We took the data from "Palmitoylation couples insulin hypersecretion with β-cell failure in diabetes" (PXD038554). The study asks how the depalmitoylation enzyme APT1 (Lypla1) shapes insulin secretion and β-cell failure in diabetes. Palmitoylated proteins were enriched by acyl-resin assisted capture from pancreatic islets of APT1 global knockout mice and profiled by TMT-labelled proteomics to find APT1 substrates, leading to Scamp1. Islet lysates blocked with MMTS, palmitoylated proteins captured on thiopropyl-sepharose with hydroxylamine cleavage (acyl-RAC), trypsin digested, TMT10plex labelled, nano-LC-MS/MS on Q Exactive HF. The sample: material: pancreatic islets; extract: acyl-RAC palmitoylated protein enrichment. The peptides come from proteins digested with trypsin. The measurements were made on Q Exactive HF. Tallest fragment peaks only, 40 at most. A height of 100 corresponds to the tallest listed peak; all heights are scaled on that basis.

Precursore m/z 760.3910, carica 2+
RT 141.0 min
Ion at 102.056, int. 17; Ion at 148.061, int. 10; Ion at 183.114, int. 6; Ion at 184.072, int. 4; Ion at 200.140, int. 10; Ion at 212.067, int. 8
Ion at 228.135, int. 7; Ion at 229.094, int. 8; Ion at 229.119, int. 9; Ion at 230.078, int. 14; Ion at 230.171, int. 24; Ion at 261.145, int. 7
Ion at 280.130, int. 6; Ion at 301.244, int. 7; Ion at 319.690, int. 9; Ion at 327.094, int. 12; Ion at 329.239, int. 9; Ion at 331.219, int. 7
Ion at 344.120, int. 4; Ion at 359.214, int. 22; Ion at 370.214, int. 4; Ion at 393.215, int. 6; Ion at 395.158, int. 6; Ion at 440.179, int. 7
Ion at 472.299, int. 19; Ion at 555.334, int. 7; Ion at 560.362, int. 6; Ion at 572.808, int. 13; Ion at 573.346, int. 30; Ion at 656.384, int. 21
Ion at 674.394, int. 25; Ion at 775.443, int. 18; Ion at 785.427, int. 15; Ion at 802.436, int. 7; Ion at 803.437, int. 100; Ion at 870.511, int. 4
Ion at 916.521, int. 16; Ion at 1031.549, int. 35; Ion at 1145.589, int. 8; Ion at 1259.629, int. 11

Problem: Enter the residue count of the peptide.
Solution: Residues: 11.

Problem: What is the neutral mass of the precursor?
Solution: Mass (neutral) 1518.767 Da, computed as (m/z − 1.00728) × 2.

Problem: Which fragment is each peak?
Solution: 148.06: y1 +E; 261.15: y2 +I; 359.21: b1 +[+229.1629]-E; 472.30: b2 +L; 573.35: b3 +T; 674.39: b4 +T; 803.44: b5 +E; 916.52: b6 +I; 1031.55: b7 +D; 1145.59: b8 +N; 1259.63: b9 +N; 555.33: b3-H2O; 656.38: b4-H2O; 785.43: b5-H2O; 331.22: a1; 775.44: a5; 200.14: int(NI-CO); 228.14: int(NI); 229.09: int(NN); 229.12: int(ID); 230.08: int(DN); 344.12: int(DNN); 102.06: immonium E; 230.17: cleaved tag

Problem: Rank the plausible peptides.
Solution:
  [+229.1629]-ELTTEIDNNIE 99%